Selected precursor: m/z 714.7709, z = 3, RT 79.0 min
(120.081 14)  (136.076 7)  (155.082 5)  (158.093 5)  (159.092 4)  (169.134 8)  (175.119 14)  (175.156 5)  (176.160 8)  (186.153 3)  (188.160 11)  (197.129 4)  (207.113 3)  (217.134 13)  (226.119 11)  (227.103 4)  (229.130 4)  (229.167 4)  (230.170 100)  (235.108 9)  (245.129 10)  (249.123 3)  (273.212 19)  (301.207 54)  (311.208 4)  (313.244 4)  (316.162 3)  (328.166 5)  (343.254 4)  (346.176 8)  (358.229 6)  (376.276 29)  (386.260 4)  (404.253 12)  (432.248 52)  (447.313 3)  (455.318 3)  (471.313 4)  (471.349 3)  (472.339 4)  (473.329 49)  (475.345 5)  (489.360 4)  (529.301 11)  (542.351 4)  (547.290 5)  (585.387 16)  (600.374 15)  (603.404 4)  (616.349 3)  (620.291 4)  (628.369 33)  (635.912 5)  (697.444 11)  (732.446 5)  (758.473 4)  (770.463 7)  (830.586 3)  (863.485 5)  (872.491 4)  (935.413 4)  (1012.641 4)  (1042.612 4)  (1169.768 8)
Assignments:
376.276	y1 +K(+229.16)
473.329	y2 +P
830.586	y3 +K(+229.16)
472.339	y4++ +L
1169.768	y6 +PE
585.387	y6++
635.912	y7++ +T
301.207	b1 +(+229.16)-A
432.248	b2 +M
529.301	b3 +P
628.369	b4 +V
872.491	b6 +PF
455.318	y2-H2O
273.212	a1
404.253	a2
600.374	a4
169.134	internal-PV-CO
197.129	internal-PV
217.134	internal-PF-CO
227.103	internal-PE
245.129	internal-PF
249.123	internal-FT
328.166	internal-MPV
346.176	internal-PFT
471.349	internal-LK(+229.16)
697.444	internal-PELK(+229.16)
120.081	F immonium
230.170	intact tag
Candidate sequences: {"(+229.16)-AMPVPFTPELK(+229.16)PK(+229.16)": "99%"}
Modified residues: a TMT 6/10/11-plex tag on the N-terminus, a TMT 6/10/11-plex tag on K11 and a TMT 6/10/11-plex tag on K13 | Formula: C93[13C]12H171N18[15N]3O23S | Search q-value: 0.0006 | Organism: Mus musculus | Neutral mass: 2141.291 Da | Residues the ladder does not order: P5-F6, P8-E9

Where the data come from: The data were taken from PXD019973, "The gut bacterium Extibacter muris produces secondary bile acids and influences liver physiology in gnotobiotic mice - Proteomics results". The sample derives from Mus musculus. Proteins were subjected to digestion with trypsin. These spectra were measured on Q Exactive HF.